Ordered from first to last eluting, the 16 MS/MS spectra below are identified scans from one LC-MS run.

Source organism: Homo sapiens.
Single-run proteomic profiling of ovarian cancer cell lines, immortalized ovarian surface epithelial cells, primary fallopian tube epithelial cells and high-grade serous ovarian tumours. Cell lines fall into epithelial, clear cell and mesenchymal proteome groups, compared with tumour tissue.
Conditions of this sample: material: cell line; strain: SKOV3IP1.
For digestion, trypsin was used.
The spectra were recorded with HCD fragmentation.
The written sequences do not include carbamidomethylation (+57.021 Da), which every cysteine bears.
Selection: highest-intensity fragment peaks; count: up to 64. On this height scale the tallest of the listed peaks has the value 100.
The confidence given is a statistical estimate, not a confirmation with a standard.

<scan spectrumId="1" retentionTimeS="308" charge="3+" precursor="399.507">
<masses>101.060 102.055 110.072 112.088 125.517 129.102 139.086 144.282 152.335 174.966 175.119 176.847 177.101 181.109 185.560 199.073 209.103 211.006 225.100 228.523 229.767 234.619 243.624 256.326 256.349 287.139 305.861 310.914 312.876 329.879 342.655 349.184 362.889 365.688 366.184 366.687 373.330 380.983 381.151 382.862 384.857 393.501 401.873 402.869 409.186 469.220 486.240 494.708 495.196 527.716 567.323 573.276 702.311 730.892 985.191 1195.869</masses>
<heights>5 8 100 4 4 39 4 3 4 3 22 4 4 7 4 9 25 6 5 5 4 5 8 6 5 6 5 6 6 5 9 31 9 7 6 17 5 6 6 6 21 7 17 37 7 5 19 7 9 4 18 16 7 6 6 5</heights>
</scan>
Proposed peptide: HAGN(deam)NESHSSR
Reliability: high, 90%
Alternatives: HAGNN(deam)ESHSSR (very low, 5%)
Too few site-determining ions to place the modification firmly.
PTMs: deamidation on N4
Protein: Phosphatidylserine synthase 1 (PTDSS1, P48651)
Order not shown by the fragments: H1-A2, G3-N4
Matched peaks for the leading candidate: 102.055: imm E; 110.072: imm H; 112.088: imm R-NH3; 175.119: y1; 181.109: a2; 209.103: b2; 225.100: int SH; 234.619: y4-H2O++; 243.624: y4++; 287.139: y5++; 342.655: y6-H2O++; 349.184: y3; 381.151: b4; 393.501: prec-H2O+++; 469.220: y4-NH3; 486.240: y4; 494.708: y9++; 495.196: b5; 573.276: y5; 702.311: y6

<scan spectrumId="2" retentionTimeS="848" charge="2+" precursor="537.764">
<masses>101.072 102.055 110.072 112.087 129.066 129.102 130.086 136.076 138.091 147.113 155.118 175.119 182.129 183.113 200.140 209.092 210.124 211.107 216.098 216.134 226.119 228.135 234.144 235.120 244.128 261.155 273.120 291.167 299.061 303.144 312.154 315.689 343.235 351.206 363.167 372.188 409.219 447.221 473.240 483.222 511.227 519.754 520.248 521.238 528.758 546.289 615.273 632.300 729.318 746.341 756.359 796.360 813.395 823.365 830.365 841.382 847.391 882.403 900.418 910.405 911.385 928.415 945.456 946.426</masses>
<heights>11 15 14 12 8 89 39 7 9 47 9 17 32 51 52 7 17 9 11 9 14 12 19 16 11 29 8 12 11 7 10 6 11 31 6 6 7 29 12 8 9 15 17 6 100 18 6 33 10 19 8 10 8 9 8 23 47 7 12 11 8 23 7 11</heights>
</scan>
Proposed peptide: QVTNGQGENK
Reliability: very high, 99%
PTMs: none
Protein: C-Jun-amino-terminal kinase-interacting protein 4 (SPAG9, O60271)
Order not shown by the fragments: Q1-V2, G5-Q6, G7-E8
Matched peaks: 101.072: a1; 102.055: imm E; 129.102: y1-H2O; 130.086: y1-NH3; 147.113: y1; 200.140: a2; 210.124: b2-H2O; 211.107: b2-NH3; 216.098: int TN; 228.135: b2; 244.128: y2-NH3; 261.155: y2; 273.120: int TNG; 312.154: b3-NH3; 372.188: y3-H2O; 447.221: y4; 483.222: b5-NH3; 528.758: prec-H2O++; 615.273: y6-NH3; 632.300: y6; 729.318: y7-NH3; 746.341: y7; 796.360: b8-H2O; 830.365: y8-NH3; 847.391: y8; 900.418: a9; 910.405: b9-H2O; 911.385: b9-NH3; 928.415: b9

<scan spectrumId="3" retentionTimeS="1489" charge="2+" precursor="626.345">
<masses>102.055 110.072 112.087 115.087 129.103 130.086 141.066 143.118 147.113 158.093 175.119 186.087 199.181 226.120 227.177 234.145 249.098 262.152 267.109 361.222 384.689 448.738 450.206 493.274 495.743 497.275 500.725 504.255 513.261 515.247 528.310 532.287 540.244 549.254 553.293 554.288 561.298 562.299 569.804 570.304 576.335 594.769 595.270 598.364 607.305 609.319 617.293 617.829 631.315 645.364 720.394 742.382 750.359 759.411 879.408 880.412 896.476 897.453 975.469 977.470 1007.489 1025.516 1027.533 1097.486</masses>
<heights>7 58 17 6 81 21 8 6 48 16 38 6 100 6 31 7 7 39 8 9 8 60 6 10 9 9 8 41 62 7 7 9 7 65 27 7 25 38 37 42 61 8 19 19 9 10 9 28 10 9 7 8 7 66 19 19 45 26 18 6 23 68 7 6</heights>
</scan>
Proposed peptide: IIEHNIRNDK
Reliability: very high, 99%
PTMs: none
Protein: Protein polybromo-1 (PBRM1, Q86U86)
Order not shown by the fragments: R7-D9
Matched peaks: 102.055: imm E; 110.072: imm H; 112.087: imm R-NH3; 129.103: y1-H2O; 130.086: y1-NH3; 147.113: y1; 199.181: a2; 227.177: b2; 249.098: int EH-H2O; 267.109: int EH; 448.738: y7++; 493.274: b4; 504.255: y8-H2O++; 513.261: y8++; 532.287: y4; 553.293: b9++; 561.298: y9-NH3++; 569.804: y9++; 570.304: y9++ iso1; 617.829: prec-NH3++; 645.364: y5; 720.394: b6; 742.382: y6-NH3; 759.411: y6; 896.476: y7; 1007.489: y8-H2O; 1025.516: y8

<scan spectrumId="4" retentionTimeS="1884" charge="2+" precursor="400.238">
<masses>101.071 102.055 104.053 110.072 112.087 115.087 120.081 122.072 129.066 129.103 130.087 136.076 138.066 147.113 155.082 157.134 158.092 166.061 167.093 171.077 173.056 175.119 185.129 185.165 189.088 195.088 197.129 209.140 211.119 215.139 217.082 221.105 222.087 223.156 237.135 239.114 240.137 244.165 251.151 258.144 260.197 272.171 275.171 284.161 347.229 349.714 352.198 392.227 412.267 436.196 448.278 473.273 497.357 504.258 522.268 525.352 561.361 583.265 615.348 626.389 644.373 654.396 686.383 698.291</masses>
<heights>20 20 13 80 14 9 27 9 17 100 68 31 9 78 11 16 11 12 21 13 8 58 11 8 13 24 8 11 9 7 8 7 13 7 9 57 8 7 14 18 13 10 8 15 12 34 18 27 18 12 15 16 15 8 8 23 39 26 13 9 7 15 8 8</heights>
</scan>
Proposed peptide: THLTSLK
Reliability: high, 90%
PTMs: none
Order not shown by the fragments: none
Matched peaks: 110.072: imm H; 129.103: y1-H2O; 130.087: y1-NH3; 147.113: y1; 211.119: a2; 221.105: b2-H2O; 239.114: b2; 260.197: y2; 347.229: y3; 349.714: y6++; 352.198: b3; 448.278: y4; 522.268: b5-H2O; 561.361: y5
Probable co-eluting peptide: LAAAPTGAK (2+, m/z 400.24): 185.129: b2; 275.171: y3; 473.273: y5; 615.348: y7; 686.383: y8

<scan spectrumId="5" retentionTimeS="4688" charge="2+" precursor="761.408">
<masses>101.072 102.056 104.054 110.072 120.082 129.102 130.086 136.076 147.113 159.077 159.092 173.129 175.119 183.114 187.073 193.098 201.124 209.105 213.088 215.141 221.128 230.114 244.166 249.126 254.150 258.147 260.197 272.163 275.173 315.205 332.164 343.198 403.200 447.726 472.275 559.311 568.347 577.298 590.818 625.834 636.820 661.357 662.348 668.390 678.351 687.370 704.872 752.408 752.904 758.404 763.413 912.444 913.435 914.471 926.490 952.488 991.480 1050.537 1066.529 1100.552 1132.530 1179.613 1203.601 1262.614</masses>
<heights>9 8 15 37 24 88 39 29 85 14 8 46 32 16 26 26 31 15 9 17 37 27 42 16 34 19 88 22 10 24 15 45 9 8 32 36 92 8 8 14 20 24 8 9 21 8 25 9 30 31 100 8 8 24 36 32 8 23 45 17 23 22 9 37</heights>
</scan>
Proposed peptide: ISAALNGHAQSPDIK
Reliability: very high, 99%
PTMs: none
Protein: Protein bicaudal C homolog 1 (BICC1, Q9H694)
Order not shown by the fragments: G7-H8, P12-D13
Matched peaks: 101.072: imm Q; 110.072: imm H; 129.102: y1-H2O; 130.086: y1-NH3; 147.113: y1; 159.077: int SA; 173.129: a2; 183.114: b2-H2O; 201.124: b2; 209.105: int HA; 213.088: int PD; 230.114: int SAA; 244.166: a3; 254.150: b3-H2O; 260.197: y2; 272.163: b3; 315.205: a4; 343.198: b4; 472.275: y4; 559.311: y5; 625.834: y12++; 661.357: y13++; 687.370: y6; 704.872: y14++; 752.408: prec-H2O++; 758.404: y7; 952.488: y9; 1050.537: b11; 1066.529: y10; 1179.613: y11; 1262.614: b13

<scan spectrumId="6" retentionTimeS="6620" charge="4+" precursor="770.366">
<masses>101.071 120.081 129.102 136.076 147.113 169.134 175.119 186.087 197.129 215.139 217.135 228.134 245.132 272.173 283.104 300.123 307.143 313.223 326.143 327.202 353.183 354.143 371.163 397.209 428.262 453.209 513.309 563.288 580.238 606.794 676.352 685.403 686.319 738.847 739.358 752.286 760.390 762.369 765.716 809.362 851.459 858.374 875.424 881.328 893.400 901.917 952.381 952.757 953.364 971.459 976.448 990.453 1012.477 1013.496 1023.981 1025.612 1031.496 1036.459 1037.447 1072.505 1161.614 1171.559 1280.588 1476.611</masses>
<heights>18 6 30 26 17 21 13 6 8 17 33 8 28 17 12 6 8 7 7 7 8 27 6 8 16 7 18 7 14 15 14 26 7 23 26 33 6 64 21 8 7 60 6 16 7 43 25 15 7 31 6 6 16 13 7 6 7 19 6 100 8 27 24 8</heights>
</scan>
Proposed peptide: DTTQSKPVSSPFPTKPLEGQAEGDSGECK isolated at M+1
Reliability: high, 90%
PTMs: only the fixed ones
Protein: Nuclear pore complex protein Nup50 (NUP50, Q9UKX7)
Order not shown by the fragments: D1-S10, P11-F12, P13-K15, P16-Q20, G23-D24, S25-E27
Matched peaks: 101.071: imm Q; 120.081: imm F; 129.102: y1-H2O; 147.113: y1; 300.123: b3-H2O; 307.143: y2; 580.238: y5; 752.286: y7; 881.328: y8; 893.400: y17-NH3++; 901.917: y17++; 952.381: y9; 1013.496: b10-H2O; 1023.981: y19++; 1031.496: b10; 1476.611: y14

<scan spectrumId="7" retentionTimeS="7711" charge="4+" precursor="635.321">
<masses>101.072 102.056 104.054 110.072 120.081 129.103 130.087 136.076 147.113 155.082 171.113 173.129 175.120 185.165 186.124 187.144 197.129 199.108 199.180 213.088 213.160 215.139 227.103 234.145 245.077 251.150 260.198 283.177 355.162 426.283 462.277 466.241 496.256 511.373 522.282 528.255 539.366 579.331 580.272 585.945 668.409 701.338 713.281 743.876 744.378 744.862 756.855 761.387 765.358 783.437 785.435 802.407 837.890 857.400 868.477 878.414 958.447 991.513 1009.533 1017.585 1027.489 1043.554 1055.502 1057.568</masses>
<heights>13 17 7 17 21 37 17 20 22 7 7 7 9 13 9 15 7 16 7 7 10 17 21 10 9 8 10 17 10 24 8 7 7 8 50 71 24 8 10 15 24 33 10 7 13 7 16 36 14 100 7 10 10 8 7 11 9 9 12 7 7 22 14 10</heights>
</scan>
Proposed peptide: RGVLLEDPEQGGEDPGKPSDAMLK
Reliability: high, 90%
PTMs: none
Protein: Phosphatase and actin regulator 4 (PHACTR4, Q8IZ21)
Order not shown by the fragments: R1-L4, P8-E9, G11-D14, P15-K17, P18-D20, A21-M22
Matched peaks: 101.072: imm Q; 102.056: imm E; 104.054: imm M; 129.103: y1-H2O; 130.087: y1-NH3; 147.113: y1; 155.082: int PG; 185.165: int VL-CO; 186.124: int GK; 199.108: int PE-CO; 213.088: int DP; 213.160: int VL; 227.103: int PE; 245.077: int ED; 260.198: y2; 283.177: int PGK; 355.162: int PEQ; 426.283: b4; 462.277: y4; 511.373: a5; 522.282: y10++; 539.366: b5; 585.945: y17+++; 668.409: b6; 701.338: y14++; 756.855: y15-NH3++; 761.387: y7; 783.437: b7; 878.414: y17++; 991.513: b9-H2O; 1009.533: b9; 1043.554: y10

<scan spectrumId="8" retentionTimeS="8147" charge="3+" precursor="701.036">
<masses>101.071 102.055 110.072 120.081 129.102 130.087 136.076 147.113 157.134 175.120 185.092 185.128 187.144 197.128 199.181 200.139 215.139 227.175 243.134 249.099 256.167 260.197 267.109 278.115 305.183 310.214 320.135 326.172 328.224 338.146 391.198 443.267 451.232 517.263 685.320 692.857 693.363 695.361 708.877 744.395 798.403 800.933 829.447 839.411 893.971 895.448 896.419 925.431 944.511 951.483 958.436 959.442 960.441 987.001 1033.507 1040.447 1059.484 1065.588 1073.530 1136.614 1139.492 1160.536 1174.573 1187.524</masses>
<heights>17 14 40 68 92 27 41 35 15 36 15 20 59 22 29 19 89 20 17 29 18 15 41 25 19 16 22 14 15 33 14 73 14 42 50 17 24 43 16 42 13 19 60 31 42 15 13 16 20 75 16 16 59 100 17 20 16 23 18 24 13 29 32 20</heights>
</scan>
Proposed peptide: KADEGLASLSEDGRSPISIR
Reliability: high, 90%
PTMs: none
Protein: Gamma-secretase subunit APH-1A (APH1A, Q96BI3)
Order not shown by the fragments: S8-D12, G13-I19
Matched peaks: 102.055: imm E; 175.120: y1; 200.139: b2; 443.267: y8++; 695.361: prec-NH3+++; 708.877: y13++; 744.395: y14++; 800.933: y15++; 829.447: y16++; 893.971: y17++; 951.483: y18++; 987.001: y19++

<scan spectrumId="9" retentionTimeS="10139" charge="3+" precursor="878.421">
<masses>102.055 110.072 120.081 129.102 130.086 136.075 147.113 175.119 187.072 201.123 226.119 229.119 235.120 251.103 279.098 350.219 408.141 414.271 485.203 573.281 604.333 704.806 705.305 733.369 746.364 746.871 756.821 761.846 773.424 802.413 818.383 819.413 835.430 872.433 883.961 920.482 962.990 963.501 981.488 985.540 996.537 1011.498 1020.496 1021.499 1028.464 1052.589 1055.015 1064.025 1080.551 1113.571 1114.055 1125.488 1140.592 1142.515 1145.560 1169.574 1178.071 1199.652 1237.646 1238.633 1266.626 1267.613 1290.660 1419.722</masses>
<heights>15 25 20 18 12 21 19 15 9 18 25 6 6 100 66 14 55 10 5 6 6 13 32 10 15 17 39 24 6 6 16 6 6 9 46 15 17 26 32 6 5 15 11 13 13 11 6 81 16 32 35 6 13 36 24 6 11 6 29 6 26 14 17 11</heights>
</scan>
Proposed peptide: DYEVSDSAPHLEGLAEFQENVRK
Reliability: very high, 99%
PTMs: none
Protein: Kinetochore protein Spc25 (SPC25, Q9HBM1)
Order not shown by the fragments: D1-Y2, S7-A8, H10-L11, G13-E16, Q18-R22
Matched peaks: 102.055: imm E; 110.072: imm H; 120.081: imm F; 129.102: y1-H2O; 130.086: y1-NH3; 136.075: imm Y; 147.113: y1; 187.072: int EG; 201.123: int EV-CO; 229.119: int EV; 235.120: int PH; 251.103: a2; 279.098: b2; 408.141: b3; 773.424: y6; 835.430: y14++; 872.433: prec-H2O+++; 883.961: y15++; 920.482: y7; 962.990: y17++; 1011.498: y18-H2O++; 1020.496: y18++; 1055.015: y19-H2O++; 1064.025: y19++; 1113.571: y20++; 1169.574: y21-NH3++; 1178.071: y21++; 1290.660: y11; 1419.722: y12

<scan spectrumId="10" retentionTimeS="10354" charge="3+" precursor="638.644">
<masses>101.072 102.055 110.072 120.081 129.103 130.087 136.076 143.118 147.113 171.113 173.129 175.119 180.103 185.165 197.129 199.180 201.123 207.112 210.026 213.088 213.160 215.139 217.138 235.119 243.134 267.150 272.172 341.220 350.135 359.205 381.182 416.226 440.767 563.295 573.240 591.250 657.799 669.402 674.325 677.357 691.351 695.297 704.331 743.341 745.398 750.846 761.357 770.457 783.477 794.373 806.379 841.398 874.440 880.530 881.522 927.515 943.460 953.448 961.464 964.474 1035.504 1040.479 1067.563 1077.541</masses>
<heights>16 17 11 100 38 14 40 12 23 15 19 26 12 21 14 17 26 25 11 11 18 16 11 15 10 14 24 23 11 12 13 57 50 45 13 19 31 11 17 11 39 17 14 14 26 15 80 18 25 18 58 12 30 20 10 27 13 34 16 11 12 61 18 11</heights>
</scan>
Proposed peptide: PHSGPDLGISFDQFGSPR
Reliability: very high, 99%
PTMs: none
Protein: Protein phosphatase 1 regulatory subunit 3B (PPP1R3B, Q86XI6)
Order not shown by the fragments: P1-H2, S3-D6
Matched peaks: 101.072: imm Q; 110.072: imm H; 120.081: imm F; 143.118: int LG-CO; 171.113: int LG; 173.129: int IS-CO; 175.119: y1; 180.103: y3++; 201.123: int IS; 213.088: int PD; 235.119: b2; 272.172: y2; 350.135: int SFD; 359.205: y3; 381.182: b8++; 416.226: y4; 563.295: y5; 573.240: b6-H2O; 591.250: b6; 674.325: y6-NH3; 691.351: y6; 704.331: b7; 743.341: b8-H2O; 761.357: b8; 806.379: y7; 874.440: b9; 943.460: b10-H2O; 953.448: y8; 961.464: b10; 1040.479: y9

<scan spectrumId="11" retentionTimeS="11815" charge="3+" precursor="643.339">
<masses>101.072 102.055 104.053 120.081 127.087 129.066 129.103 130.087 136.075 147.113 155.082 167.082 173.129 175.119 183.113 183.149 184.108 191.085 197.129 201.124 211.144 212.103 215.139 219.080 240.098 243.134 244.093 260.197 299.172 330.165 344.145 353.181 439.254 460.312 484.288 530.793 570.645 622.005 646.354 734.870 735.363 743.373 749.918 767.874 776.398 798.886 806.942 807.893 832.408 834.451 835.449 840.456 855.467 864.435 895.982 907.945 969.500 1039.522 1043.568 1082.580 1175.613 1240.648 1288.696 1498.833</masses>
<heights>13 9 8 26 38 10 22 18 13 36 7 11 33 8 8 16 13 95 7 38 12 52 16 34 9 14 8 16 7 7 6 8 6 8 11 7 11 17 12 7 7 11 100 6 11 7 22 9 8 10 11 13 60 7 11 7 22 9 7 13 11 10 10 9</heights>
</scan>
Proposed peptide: M(ox)APNPLLDTMRPDSLLK
Reliability: very high, 99%
PTMs: oxidation on M1
Protein: Autophagy-related protein 2 homolog A (ATG2A, Q2TAZ0)
Order not shown by the fragments: M1-A2, P5-L6, T9-D13, S14-L15
Matched peaks: 104.053: imm M; 129.103: y1-H2O; 130.087: y1-NH3; 147.113: y1; 155.082: b2-CH4SO; 173.129: int SL-CO; 183.113: int SL-H2O; 183.149: int PL-CO; 184.108: int PN-CO; 191.085: a2; 201.124: int SL; 211.144: int PL; 212.103: int PN; 219.080: b2; 260.197: y2; 330.165: int LDT; 439.254: int PLLD; 460.312: y4; 530.793: y9++; 570.645: y15+++; 622.005: prec-CH4SO+++; 749.918: y13++; 806.942: y14++; 855.467: y15++; 1175.613: y10; 1288.696: y11; 1498.833: y13

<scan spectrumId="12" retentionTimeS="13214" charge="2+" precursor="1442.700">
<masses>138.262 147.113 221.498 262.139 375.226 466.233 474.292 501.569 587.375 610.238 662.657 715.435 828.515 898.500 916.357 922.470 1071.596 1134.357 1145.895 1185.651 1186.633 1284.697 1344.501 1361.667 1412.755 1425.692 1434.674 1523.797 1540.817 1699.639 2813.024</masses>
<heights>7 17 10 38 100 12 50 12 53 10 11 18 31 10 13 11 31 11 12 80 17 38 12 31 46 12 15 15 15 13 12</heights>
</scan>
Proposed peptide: VNGGTDEENGEELQQVNNELQLVLDK
Reliability: very high, 99%
PTMs: none
Protein: Doublecortin domain-containing protein 2 (DCDC2, Q9UHG0)
Order not shown by the fragments: V1-N9, G10-L13, N18-E19
Matched peaks: 147.113: y1; 262.139: y2; 375.226: y3; 474.292: y4; 587.375: y5; 715.435: y6; 828.515: y7; 916.357: b9; 1071.596: y9; 1185.651: y10; 1284.697: y11; 1412.755: y12; 1523.797: y13-NH3; 1540.817: y13

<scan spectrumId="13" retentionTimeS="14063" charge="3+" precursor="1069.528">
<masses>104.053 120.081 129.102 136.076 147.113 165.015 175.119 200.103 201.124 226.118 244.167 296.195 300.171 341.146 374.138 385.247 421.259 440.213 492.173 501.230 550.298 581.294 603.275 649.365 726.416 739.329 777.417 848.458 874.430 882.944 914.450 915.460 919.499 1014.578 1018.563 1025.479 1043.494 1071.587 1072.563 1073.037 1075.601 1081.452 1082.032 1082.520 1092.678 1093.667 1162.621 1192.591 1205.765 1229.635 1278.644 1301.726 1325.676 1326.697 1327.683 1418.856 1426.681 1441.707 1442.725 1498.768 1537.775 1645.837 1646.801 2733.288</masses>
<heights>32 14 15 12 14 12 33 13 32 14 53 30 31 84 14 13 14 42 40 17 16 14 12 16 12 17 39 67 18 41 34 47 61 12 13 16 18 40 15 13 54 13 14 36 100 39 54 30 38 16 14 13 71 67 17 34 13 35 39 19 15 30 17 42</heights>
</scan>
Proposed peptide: DSVGAASVNLEPSDVPQDVYSGVAAQVEVFR isolated at M+1
Reliability: high, 90%
PTMs: none
Protein: DNA-directed RNA polymerase, mitochondrial (POLRMT, O00411)
Order not shown by the fragments: D1-A6, S7-L10, P12-V15, P16-V19, V29-F30
Matched peaks: 120.081: imm F; 136.076: imm Y; 175.119: y1; 200.103: int AQ; 226.118: int PQ; 341.146: b4-H2O; 421.259: y3; 440.213: int DVPQ; 501.230: b6; 550.298: y4; 603.275: int PQDVY; 649.365: y5; 777.417: y6; 848.458: y7; 874.430: y16-NH3++; 882.944: y16++; 914.450: b10; 915.460: b10 iso1; 919.499: y8; 1018.563: y9; 1025.479: b11-H2O; 1043.494: b11; 1073.037: y20-H2O++; 1075.601: y10; 1082.032: y20++; 1162.621: y11; 1325.676: y12

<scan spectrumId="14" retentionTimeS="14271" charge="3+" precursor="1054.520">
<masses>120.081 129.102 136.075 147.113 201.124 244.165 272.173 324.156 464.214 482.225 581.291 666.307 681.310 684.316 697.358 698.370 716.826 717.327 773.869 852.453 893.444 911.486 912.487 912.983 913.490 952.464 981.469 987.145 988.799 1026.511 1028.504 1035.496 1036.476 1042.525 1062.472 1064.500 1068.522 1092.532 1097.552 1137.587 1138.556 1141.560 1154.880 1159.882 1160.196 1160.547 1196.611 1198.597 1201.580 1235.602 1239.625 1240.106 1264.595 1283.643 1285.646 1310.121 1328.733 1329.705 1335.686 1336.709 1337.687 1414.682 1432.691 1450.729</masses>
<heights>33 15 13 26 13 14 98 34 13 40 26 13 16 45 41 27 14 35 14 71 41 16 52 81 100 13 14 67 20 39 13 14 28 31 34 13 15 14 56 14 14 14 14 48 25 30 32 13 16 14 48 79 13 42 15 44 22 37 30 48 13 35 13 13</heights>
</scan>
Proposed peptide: TTPPESAPQNGPSPMAALMSVADTLGTAHSPK
Reliability: high, 90%
PTMs: none
Protein: Probable E3 ubiquitin-protein ligase IRF2BPL (IRF2BPL, Q9H1B7)
Order not shown by the fragments: P3-A7, P8-S13, P14-L18, T24-L25, G26-S30
Matched peaks: 129.102: y1-H2O; 147.113: y1; 244.165: y2; 482.225: int PPESA; 666.307: b7-H2O; 684.316: b7; 697.358: y7; 911.486: y9; 987.145: y30+++; 1026.511: y10; 1062.472: b11-H2O; 1097.552: y11; 1196.611: y12; 1239.625: y25++; 1264.595: b13; 1283.643: y13; 1310.121: y27-NH3++; 1414.682: y14

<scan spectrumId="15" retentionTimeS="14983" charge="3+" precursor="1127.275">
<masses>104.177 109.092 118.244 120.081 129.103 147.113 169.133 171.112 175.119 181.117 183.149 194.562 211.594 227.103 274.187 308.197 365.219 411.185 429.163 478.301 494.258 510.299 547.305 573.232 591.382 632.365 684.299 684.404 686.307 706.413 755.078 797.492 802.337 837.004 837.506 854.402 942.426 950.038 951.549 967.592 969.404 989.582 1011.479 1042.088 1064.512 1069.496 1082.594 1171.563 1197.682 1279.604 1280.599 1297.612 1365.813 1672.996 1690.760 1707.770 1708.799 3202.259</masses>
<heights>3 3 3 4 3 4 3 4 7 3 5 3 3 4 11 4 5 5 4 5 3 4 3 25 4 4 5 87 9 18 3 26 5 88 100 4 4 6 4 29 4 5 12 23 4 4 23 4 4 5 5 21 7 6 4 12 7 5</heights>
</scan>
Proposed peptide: LDPSLCDPLASQPSPEPPLGLLDGLIPLAEVR
Reliability: high, 90%
PTMs: only the fixed ones
Protein: Protein Shroom1 (SHROOM1, Q2M3G4)
Order not shown by the fragments: L1-C6, D7-L9, A10-Q12, P13-S14, P15-E16, P17-L19, G20-D23, G24-L25, P27-E30
Matched peaks: 171.112: int LG; 175.119: y1; 227.103: int PE; 274.187: y2; 308.197: int PPL; 365.219: int PPLG; 411.185: int PSPE; 478.301: int PPLGL; 573.232: int PSLCD; 591.382: int PPLGLL; 684.404: y6; 686.307: b6; 797.492: y7; 837.004: y16++; 837.506: y16++ iso1; 950.038: y18++; 967.592: y9; 1011.479: b9; 1042.088: y20++; 1064.512: b10-H2O; 1279.604: b12-H2O; 1280.599: b12-NH3; 1297.612: b12; 1365.813: y13; 1672.996: y16; 1690.760: b16-NH3; 1707.770: b16

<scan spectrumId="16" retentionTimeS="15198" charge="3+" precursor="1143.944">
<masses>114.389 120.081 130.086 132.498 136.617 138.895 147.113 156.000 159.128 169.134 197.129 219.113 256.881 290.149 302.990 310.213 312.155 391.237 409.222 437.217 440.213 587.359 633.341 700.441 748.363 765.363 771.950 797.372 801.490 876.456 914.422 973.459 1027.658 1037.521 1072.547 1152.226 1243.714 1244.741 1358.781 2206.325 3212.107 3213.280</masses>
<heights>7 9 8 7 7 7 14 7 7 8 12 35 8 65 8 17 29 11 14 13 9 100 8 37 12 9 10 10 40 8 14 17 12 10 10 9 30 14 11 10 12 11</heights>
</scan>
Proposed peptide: AFAFPVDPQVQSAADETAVQLSELLTLPVLMK isolated at M+1
Reliability: high, 90%
PTMs: none
Protein: Gamma-tubulin complex component 6 (TUBGCP6, Q96RT7)
Order not shown by the fragments: A1-F2, P5-V6, P8-V10, Q11-E23, P28-V29, L30-M31
Matched peaks: 120.081: imm F; 130.086: y1-NH3; 147.113: y1; 169.134: int PV-CO; 197.129: int PV; 219.113: b2; 290.149: b3; 310.213: int LPV; 312.155: int PVD; 391.237: y3; 409.222: a4; 437.217: b4; 440.213: int VDPQ; 587.359: y5; 633.341: b6; 700.441: y6; 748.363: b7; 801.490: y7; 1027.658: y9; 1072.547: b10